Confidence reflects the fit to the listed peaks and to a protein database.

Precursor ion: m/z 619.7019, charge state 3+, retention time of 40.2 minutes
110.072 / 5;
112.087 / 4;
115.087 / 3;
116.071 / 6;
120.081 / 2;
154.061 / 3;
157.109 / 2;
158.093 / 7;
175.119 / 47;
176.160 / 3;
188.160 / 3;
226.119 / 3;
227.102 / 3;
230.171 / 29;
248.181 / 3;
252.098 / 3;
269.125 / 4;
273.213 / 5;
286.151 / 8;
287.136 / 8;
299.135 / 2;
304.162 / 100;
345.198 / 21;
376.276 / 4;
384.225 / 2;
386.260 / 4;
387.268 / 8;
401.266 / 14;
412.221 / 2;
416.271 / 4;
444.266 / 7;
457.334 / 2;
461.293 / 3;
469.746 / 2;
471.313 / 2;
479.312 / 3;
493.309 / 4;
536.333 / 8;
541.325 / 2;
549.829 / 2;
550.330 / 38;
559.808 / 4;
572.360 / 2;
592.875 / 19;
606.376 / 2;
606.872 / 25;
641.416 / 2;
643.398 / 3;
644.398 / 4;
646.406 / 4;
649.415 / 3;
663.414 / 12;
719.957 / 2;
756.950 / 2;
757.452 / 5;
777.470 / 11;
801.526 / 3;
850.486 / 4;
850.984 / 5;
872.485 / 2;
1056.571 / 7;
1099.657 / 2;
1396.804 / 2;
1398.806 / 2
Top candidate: [TMT6plex]-DVK[TMT6plex]PSNILLDER [99%]
Molecular formula: C76[13C]8H143N19[15N]2O25 | Monoisotopic mass: 1856.0773 Da | Error: +3.5 ppm | Cleavages seen: 10 of 11 | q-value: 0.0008 | Protein: Dual specificity mitogen-activated protein kinase kinase 7 (Map2k7, Q8CE90) | Measured neutral mass: 1856.084 Da
Assignments:
110.072 / 5 = ?;
112.087 / 4 = imm. R-NH3;
115.087 / 3 = ?;
116.071 / 6 = ?;
120.081 / 2 = ?;
154.061 / 3 = ?;
157.109 / 2 = y(1)-H2O;
158.093 / 7 = y(1)-NH3;
175.119 / 47 = y(1);
176.160 / 3 = ?;
188.160 / 3 = ?;
226.119 / 3 = ?;
227.102 / 3 = ?;
230.171 / 29 = intact tag;
248.181 / 3 = ?;
252.098 / 3 = ?;
269.125 / 4 = ?;
273.213 / 5 = ?;
286.151 / 8 = y(2)-H2O;
287.136 / 8 = y(2)-NH3;
299.135 / 2 = int. PSN;
304.162 / 100 = y(2);
345.198 / 21 = b(1);
376.276 / 4 = ?;
384.225 / 2 = ?;
386.260 / 4 = ?;
387.268 / 8 = ?;
401.266 / 14 = b(3)²⁺;
412.221 / 2 = int. PSNI;
416.271 / 4 = a(2);
444.266 / 7 = b(2);
457.334 / 2 = int. VK[TMT6plex];
461.293 / 3 = ?;
469.746 / 2 = ?;
471.313 / 2 = ?;
479.312 / 3 = ?;
493.309 / 4 = b(5)²⁺;
536.333 / 8 = ?;
541.325 / 2 = b(6)-H2O²⁺;
549.829 / 2 = ?;
550.330 / 38 = b(6)²⁺;
559.808 / 4 = ?;
572.360 / 2 = ?;
592.875 / 19 = ?;
606.376 / 2 = ?;
606.872 / 25 = b(7)²⁺;
641.416 / 2 = int. VK[TMT6plex]PS;
643.398 / 3 = ?;
644.398 / 4 = ?;
646.406 / 4 = ?;
649.415 / 3 = ?;
663.414 / 12 = b(8)²⁺;
719.957 / 2 = b(9)²⁺;
756.950 / 2 = y(11)²⁺;
757.452 / 5 = ?;
777.470 / 11 = b(10)²⁺;
801.526 / 3 = b(3);
850.486 / 4 = ?;
850.984 / 5 = ?;
872.485 / 2 = y(7);
1056.571 / 7 = y(9);
1099.657 / 2 = b(6);
1396.804 / 2 = y(10)-NH3;
1398.806 / 2 = ?

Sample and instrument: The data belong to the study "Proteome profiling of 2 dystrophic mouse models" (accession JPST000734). This one is from Mus musculus. Conditions of this sample: strain: C57BL/6 background; material: tibialis anterior muscle; health: mixed: healthy and Duchenne muscular dystrophy models; time: 80 weeks of age; multiplexed genotypes: wild type, mdx, mdx52 (3 mice each); fraction: IEF fraction 54. Protease for the digest: trypsin. Tandem mass spectra were obtained on Q Exactive by means of HCD fragmentation.